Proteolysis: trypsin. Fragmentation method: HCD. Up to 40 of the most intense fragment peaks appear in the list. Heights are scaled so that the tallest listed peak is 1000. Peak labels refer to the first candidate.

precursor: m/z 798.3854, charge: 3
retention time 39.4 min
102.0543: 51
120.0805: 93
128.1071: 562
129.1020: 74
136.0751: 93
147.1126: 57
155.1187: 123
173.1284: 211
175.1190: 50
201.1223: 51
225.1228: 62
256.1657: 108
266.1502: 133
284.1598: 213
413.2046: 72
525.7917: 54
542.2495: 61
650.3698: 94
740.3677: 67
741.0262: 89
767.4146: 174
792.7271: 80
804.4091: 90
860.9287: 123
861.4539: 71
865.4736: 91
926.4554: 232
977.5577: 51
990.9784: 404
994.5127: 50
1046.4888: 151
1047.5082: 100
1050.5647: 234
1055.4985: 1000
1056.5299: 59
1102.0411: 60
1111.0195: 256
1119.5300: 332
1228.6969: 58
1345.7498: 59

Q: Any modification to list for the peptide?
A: Yes, the peptide is modified: acetylation on the N-terminus.

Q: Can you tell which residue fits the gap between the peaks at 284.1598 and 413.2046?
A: For a gap of 129.0448, the match is glutamate (E), with residue mass 129.0426.

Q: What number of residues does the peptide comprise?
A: Peptide length = 19 residues.

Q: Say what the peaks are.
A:
* 102.0543 = immonium E
* 120.0805 = immonium F
* 128.1071 = a1
* 175.1190 = y1
* 256.1657 = a2
* 266.1502 = b2-H2O
* 284.1598 = b2
* 413.2046 = b3
* 542.2495 = b4
* 650.3698 = y5
* 740.3677 = y12^2
* 860.9287 = y14^2
* 926.4554 = y15^2
* 990.9784 = y16^2
* 994.5127 = y8
* 1046.4888 = y17-H2O^2
* 1047.5082 = y9-H2O
* 1055.4985 = y17^2
* 1111.0195 = y18-NH3^2
* 1119.5300 = y18^2

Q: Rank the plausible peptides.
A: [Acetyl]-LQEEMLQREEAENTLQSFR - 99%

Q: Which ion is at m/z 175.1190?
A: Peak m/z 175.1190 -> y1: the last residue (R), charge 1+.

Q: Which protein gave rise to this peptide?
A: Vimentin (VIM, P08670), residues 189 to 207.

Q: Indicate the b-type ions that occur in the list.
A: b2, b3 and b4.

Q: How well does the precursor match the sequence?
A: Expected m/z 798.3849; deviation +0.6 ppm.